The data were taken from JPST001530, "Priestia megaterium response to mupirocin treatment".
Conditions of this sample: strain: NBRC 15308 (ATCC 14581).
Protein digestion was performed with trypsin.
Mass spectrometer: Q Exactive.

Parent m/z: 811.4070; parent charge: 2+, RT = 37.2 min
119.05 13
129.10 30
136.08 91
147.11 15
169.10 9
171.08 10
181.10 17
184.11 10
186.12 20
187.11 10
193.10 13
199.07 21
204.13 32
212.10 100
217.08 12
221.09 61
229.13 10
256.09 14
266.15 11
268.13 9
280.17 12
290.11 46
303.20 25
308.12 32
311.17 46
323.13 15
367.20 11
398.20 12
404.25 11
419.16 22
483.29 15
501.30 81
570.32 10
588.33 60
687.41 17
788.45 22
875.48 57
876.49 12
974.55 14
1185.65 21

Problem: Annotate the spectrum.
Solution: {"129.10": "y1-H2O", "136.08": "immonium Y", "147.11": "y1", "184.11": "int PN-CO", "186.12": "y2-H2O", "187.11": "y2-NH3", "193.10": "a2", "199.07": "int SE-H2O", "204.13": "y2", "212.10": "int PN", "217.08": "int SE", "221.09": "b2", "290.11": "b3-H2O", "303.20": "y3", "308.12": "b3", "311.17": "int PNV", "398.20": "int PNVS", "404.25": "y4", "419.16": "b4-H2O", "483.29": "y5-H2O", "501.30": "y5", "570.32": "y6-H2O", "588.33": "y6", "687.41": "y7", "788.45": "y8", "875.48": "y9", "974.55": "y10", "1185.65": "y12"}

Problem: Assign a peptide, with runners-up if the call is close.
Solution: YGSEPNVSTVSPTVGK
ID confidence: firm, 99%
Next best: none in contention

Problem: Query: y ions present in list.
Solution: y1, y2, y3, y4, y5, y6, y7, y8, y9, y10 and y12.